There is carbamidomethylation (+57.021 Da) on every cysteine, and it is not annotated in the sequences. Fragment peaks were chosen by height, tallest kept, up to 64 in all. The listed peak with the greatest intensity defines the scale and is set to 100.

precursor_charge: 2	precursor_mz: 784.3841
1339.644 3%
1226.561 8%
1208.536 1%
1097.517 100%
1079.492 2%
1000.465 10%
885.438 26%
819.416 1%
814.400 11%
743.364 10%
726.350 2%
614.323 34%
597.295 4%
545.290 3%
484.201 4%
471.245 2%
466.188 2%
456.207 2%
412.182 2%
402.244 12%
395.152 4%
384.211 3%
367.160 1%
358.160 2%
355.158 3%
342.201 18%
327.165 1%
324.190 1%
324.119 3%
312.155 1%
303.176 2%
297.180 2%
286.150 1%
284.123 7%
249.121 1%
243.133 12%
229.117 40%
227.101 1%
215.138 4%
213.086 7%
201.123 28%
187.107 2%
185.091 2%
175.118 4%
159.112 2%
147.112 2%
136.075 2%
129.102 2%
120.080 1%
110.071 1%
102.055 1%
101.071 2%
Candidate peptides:
* DILEPDAAEPDVQR (0.99)
PTMs: none
Monoisotopic mass: 1566.7526 Da
Precursor error: +0.7 ppm
Residues the ladder does not order: D1-I2, P10-D11
Fragment ions: 101.071 = immonium Q, 102.055 = immonium E, 175.118 = y1, 185.091 = int(PD-CO), 201.123 = a2, 213.086 = int(PD), 215.138 = int(LE-CO), 227.101 = int(EP), 229.117 = b2, 243.133 = int(LE), 284.123 = int(PDA), 286.150 = y2-NH3, 303.176 = y2, 312.155 = int(PDV), 324.190 = b3-H2O, 342.201 = b3, 355.158 = int(PDAA), 402.244 = y3, 471.245 = b4, 484.201 = int(PDAAE), 597.295 = y5-NH3, 614.323 = y5, 743.364 = y6, 814.400 = y7, 885.438 = y8, 1000.465 = y9, 1097.517 = y10, 1226.561 = y11, 1339.644 = y12

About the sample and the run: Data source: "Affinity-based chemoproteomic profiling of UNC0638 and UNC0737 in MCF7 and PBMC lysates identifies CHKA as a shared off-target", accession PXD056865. organism=Homo sapiens. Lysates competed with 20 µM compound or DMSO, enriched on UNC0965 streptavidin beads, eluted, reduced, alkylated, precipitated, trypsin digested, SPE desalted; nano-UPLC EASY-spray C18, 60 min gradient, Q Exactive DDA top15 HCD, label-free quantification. Conditions of this sample: strain: peripheral blood mononuclear cells; material: whole cell lysate; extract: affinity pull-down on immobilised UNC0965 (biotinylated UNC0638). Proteolytic enzyme: trypsin. The spectra were recorded on Q Exactive. Fragment m/z values are singly charged equivalents where a charge could be assigned, and as recorded otherwise.